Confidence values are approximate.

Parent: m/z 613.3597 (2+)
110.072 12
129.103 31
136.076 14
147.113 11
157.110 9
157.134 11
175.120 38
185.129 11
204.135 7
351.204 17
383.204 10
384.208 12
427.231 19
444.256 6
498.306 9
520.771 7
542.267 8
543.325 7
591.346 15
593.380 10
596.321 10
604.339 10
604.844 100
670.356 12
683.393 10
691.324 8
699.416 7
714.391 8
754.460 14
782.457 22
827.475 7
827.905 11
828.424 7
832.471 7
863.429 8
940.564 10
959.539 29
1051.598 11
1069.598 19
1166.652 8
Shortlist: {"RELLGNVPATR": "near certain"}
Molecular formula: C52H92N18O16; Error: +8.9 ppm; Intensity explained: 50%; Bond coverage: 7 of 10; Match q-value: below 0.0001; From protein: 6-phosphogluconolactonase (pgl, Q729N7); Position in protein: 97-107; Stretches of unproven order: G5-N6, P8-T10
Fragment assignments:
157.110: y1-18
175.120: y1
427.231: y4-17
444.256: y4
543.325: y5
604.339: parent-18^2
604.844: parent-17^2
683.393: b6
714.391: y7
754.460: a7
782.457: b7
827.475: y8
940.564: y9
1051.598: b10
1069.598: y10

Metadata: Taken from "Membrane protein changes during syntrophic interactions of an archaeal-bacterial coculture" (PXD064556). Organisms in this study: Nitratidesulfovibrio vulgaris str. Hildenborough and Methanococcus maripaludis S2. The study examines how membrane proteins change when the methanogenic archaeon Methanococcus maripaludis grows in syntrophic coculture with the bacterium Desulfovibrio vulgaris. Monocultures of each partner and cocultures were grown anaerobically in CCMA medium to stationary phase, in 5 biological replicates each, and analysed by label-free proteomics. Sample details: material: whole cells; medium: CCMA medium, anaerobic, 37 °C; time: stationary phase. Peptides were produced with trypsin as the protease. Spectra were acquired by HCD fragmentation; the instrument was Orbitrap Exploris 480.